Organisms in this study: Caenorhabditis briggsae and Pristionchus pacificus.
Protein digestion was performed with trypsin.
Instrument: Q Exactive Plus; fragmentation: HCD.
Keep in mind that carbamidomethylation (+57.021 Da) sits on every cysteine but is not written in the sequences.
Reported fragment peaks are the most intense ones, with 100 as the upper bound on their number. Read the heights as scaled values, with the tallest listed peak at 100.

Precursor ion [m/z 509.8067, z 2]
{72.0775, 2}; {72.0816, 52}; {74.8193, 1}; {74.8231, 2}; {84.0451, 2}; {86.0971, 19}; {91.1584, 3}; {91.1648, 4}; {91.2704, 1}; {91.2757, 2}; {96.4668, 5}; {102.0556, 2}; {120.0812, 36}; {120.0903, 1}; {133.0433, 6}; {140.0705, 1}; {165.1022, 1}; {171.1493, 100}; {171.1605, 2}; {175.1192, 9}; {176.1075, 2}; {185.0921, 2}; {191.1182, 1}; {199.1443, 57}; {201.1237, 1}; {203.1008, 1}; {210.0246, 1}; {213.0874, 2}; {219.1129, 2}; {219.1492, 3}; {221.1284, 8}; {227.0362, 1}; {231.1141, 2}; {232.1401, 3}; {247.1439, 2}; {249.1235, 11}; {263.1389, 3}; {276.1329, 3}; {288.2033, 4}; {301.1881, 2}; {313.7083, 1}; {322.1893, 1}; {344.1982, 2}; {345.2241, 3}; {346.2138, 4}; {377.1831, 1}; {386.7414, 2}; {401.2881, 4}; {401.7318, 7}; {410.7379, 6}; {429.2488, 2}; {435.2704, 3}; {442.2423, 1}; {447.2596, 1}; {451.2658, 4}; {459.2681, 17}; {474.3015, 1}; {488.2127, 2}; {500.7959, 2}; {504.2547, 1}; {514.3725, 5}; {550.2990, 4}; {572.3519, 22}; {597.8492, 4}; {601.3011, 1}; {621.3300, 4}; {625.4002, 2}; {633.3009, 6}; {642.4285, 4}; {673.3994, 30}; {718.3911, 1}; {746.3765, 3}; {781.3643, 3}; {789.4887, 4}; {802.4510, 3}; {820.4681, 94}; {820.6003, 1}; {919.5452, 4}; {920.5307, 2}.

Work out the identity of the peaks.
a2 (171.15); y7 (820.47); b2 (199.14); immonium V (72.08); immonium F (120.08); y6 (673.40); y5 (572.35); immonium L/I (86.10); y4 (459.27); FT internal (249.12); y1 (175.12); FT-CO internal (221.13); y7-H2O²⁺ (401.73); y7²⁺ (410.74); y8 (919.55); b3 (346.21); y8-H2O²⁺ (451.27); y7-H2O (802.45); y2 (232.14); y3 (345.22); VF-CO internal (219.15); VF internal (247.14); prec-H2O²⁺ (500.80); b4-H2O (429.25); FT-H2O internal (231.11); b4 (447.26); y4-NH3 (442.24)

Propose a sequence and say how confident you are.
VVFTINLGR
Confidence: confident
Also possible: none close

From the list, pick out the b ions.
b2, b3 and b4.

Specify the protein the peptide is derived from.
Lam-3 (WBGene00109058, A0A2A6BM23, Pristionchus pacificus), residues 2185 to 2193.